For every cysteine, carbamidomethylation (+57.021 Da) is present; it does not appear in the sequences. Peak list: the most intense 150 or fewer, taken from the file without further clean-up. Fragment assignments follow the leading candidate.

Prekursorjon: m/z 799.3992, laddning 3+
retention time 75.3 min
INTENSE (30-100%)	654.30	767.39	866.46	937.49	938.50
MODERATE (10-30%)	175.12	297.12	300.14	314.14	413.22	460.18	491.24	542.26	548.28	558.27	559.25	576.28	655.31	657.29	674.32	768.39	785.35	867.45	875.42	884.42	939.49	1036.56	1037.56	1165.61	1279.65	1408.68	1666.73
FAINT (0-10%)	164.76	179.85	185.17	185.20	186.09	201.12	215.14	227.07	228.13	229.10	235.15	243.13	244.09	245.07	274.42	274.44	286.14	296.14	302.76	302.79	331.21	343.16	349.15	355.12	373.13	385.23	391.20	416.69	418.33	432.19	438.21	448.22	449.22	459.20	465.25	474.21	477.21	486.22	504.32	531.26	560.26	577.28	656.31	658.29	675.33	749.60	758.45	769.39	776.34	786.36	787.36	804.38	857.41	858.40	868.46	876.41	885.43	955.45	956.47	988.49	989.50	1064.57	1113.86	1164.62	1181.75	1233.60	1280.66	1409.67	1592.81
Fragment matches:
175.12: y1
186.09: b2
215.14: internal-IE-CO
227.07: internal-ED-H2O
228.13: internal-QV
229.10: internal-PM
243.13: internal-IE
244.09: internal-DQ
245.07: internal-ED
296.14: b3-H2O
297.12: b3-NH3
300.14: internal-PMA
314.14: b3
331.21: y3
343.16: internal-DQV
349.15: internal-GQY
355.12: internal-EDQ-H2O
373.13: internal-EDQ
391.20: internal-QYV
413.22: internal-PMAI
448.22: internal-GQYV
449.22: a4
459.20: b4-H2O
460.18: b4-NH3
474.21: y4-NH3
477.21: b4
486.22: internal-IEDQ
491.24: y4
542.26: internal-PMAIE
548.28: a5
558.27: b5-H2O
559.25: b5-NH3
560.26: b5-NH3 M+1
576.28: b5
577.28: b5 M+1
654.30: y5
655.31: y5 M+1
656.31: y5 M+2
657.29: internal-PMAIED
767.39: y6
768.39: y6 M+1
804.38: b7
857.41: b8-H2O
866.46: y7
867.45: y7 M+1
868.46: y7 M+2
875.42: b8
937.49: y8
938.50: y8 M+1
939.49: y8 M+2
988.49: b9
989.50: b9 M+1
1036.56: y9
1037.56: y9 M+1
1164.62: y10
1279.65: y11
1280.66: y11 M+1
1408.68: y12
1592.81: y14
Peptide matches:
1) QGQYVPMAIEDQVAVIYCGVR (99%)
Mods: only the fixed ones; Elemental formula: C105H166N28O32S2; Error: +3.9 ppm; Bond coverage: 17 of 20; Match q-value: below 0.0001; Protein's organism: Drosophila melanogaster; Observed mass: 2395.176 Da; Stretches of unproven order: Q1-G2, P6-M7, G19-V20

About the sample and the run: The sample derives from Drosophila melanogaster. Sample details: material: flight muscle. Proteins were subjected to digestion with trypsin. Spectra were acquired by HCD fragmentation; the instrument was Q Exactive HF.